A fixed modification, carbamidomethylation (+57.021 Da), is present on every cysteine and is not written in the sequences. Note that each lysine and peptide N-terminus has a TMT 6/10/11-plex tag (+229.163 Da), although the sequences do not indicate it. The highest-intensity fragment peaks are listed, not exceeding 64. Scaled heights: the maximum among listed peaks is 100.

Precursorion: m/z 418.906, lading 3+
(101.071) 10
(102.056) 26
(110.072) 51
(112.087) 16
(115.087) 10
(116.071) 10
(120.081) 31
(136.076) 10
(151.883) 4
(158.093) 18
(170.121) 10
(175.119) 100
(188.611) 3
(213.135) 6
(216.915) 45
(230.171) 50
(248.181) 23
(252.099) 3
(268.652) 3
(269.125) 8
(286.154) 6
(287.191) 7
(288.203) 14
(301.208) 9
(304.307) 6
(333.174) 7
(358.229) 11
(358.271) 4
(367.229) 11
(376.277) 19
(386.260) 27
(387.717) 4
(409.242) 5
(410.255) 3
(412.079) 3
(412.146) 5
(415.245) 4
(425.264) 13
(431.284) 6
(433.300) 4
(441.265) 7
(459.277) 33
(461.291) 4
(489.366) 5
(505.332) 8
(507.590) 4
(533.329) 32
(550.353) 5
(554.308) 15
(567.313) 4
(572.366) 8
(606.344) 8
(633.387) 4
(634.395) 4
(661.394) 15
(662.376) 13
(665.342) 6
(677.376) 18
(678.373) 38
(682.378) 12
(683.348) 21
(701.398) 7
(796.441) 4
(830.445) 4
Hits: {"QTLEEHLR": 0.99}
Molecular formula: C51[13C]4H92N15[15N]O17
Calculated mass: 1253.6931 Da
Intensity explained: 49%
Cleavages seen: 7 of 7
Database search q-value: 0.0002
Observed mass: 1253.696 Da
Residues whose order the peaks leave open: none
Peak annotations: y1 (175.119); y2 (288.203); y3 (425.264); y3++ (213.135); y4 (554.308); y5 (683.348); y6 (796.441); b1 (358.229); b2 (459.277); b3 (572.366); b4 (701.398); b5 (830.445); y1-NH3 (158.093); y4-H2O++ (268.652); y5-H2O (665.342); y5-H2O++ (333.174); b2-H2O (441.265); a2 (431.284); Imm-Q (101.071); Imm-E (102.056); Imm-H (110.072); Imm-R-NH3 (112.087); whole tag (230.171)

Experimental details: Sample: Rattus norvegicus. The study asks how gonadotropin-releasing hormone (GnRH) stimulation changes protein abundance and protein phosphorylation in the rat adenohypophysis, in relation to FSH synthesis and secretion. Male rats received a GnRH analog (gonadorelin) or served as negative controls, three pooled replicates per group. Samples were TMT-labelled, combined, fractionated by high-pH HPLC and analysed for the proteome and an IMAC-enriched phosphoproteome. The sample: material: adenohypophysis; multiplexed conditions: negative control and GnRH (gonadorelin) treated. Protease for the digest: trypsin. The mass spectrometer used was Q Exactive HF, with HCD as the fragmentation method.